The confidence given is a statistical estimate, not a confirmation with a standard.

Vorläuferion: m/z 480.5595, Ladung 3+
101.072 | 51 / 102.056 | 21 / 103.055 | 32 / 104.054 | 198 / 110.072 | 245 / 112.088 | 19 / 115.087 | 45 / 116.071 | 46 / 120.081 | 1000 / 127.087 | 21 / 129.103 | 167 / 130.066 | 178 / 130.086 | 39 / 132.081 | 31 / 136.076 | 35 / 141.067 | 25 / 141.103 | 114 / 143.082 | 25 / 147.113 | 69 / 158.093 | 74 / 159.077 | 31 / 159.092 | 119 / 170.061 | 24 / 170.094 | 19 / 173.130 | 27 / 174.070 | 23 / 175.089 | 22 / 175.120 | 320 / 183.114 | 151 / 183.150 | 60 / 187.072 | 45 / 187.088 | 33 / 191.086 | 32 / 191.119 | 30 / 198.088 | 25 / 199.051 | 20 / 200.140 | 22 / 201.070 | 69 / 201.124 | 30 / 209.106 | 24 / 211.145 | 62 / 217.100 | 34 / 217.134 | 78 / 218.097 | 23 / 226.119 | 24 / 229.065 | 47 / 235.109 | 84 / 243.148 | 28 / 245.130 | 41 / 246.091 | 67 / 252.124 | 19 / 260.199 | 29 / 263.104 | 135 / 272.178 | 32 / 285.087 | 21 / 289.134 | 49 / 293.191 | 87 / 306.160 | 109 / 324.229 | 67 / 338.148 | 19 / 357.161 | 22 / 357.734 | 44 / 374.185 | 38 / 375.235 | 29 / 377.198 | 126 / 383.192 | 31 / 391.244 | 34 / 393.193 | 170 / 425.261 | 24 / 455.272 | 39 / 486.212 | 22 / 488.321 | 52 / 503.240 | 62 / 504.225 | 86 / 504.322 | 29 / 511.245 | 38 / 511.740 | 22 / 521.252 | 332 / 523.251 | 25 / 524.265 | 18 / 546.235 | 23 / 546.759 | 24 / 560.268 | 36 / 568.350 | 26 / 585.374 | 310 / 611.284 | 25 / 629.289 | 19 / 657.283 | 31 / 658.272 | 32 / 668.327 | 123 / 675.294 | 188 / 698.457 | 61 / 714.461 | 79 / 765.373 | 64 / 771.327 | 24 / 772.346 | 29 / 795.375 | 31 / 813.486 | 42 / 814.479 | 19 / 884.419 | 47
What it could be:
  KNMWDPFQSMR, probability 99%
Monoisotopic mass: 1438.6486 Da | Mass error: +5.6 ppm | Explained intensity: 49% | Backbone bonds with an ion: 9 of 10 | Protein: Small soluble cyt c (naxL, Q1Q7P4) | Taxon: Kuenenia stuttgartiensis | Measured neutral mass: 1438.657 Da | Cleavage: one end was not made by the enzyme | Order not fixed by the main ion series: K1-N2
Explained peaks: 175.120 -> y1, 306.160 -> y2, 393.193 -> y3, 521.252 -> y4, 668.327 -> y5, 765.373 -> y6, 383.192 -> y6++, 243.148 -> b2, 374.185 -> b3, 560.268 -> b4, 675.294 -> b5, 338.148 -> b5++, 772.346 -> b6, 158.093 -> y1-NH3, 289.134 -> y2-NH3, 503.240 -> y4-H2O, 504.225 -> y4-NH3, 252.124 -> y4-H2O++, 226.119 -> b2-NH3, 357.161 -> b3-NH3, 657.283 -> b5-H2O, 658.272 -> b5-NH3, 217.134 -> internal PF-CO, 218.097 -> internal NM-CO, 245.130 -> internal PF, 246.091 -> internal NM, 546.235 -> internal WDPF, 101.072 -> imm. Q, 104.054 -> imm. M, 112.088 -> imm. R-NH3, 120.081 -> imm. F, 159.092 -> imm. W

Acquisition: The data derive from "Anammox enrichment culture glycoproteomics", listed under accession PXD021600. The study covers Candidatus Kuenenia stuttgartensis and Candidatus Brocadia sapporoensis. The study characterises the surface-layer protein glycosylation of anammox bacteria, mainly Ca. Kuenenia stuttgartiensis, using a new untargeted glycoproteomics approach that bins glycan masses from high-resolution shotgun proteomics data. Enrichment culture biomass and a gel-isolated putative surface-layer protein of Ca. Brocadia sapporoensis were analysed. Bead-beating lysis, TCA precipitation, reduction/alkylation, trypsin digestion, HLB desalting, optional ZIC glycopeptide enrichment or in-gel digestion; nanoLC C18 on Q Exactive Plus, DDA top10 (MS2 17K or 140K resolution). Recorded for this sample: material: enrichment culture biomass. Proteolysis: trypsin. Fragmented by HCD.